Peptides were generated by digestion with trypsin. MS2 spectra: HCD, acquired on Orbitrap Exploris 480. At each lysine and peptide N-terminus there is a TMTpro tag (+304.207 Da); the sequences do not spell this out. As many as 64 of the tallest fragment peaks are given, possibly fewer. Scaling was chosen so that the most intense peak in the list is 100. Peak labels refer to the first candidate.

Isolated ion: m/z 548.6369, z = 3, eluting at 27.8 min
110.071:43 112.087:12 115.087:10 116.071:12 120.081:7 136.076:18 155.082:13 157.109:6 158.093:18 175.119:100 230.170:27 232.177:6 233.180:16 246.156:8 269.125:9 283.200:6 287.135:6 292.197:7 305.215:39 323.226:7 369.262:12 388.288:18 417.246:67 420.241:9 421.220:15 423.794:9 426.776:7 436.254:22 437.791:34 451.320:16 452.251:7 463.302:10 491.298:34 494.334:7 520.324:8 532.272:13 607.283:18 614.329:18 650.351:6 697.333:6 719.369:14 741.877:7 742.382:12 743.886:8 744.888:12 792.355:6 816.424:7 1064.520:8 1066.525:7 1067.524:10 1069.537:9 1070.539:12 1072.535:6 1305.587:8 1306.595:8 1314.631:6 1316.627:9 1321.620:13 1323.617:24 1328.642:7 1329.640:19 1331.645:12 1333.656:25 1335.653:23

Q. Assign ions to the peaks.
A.
y1	175.119
y3	417.246
intact tag	305.215
y1-NH3	158.093
b5^2+	614.329
y4	532.272
R-NH3 immonium	112.087
b1	420.241
b2^2+	426.776
y2-NH3	287.135
y1-H2O	157.109
y6	792.355

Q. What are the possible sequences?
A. DKMEDIER
Match probability: 99%

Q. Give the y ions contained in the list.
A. y1, y3, y4 and y6.

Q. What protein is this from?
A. Structural maintenance of chromosomes protein 3 (SMC3, Q9UQE7), residues 265 to 272.

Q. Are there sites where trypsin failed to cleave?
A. Number missed: 1, directly after K2.

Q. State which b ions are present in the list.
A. b1, b2 and b5.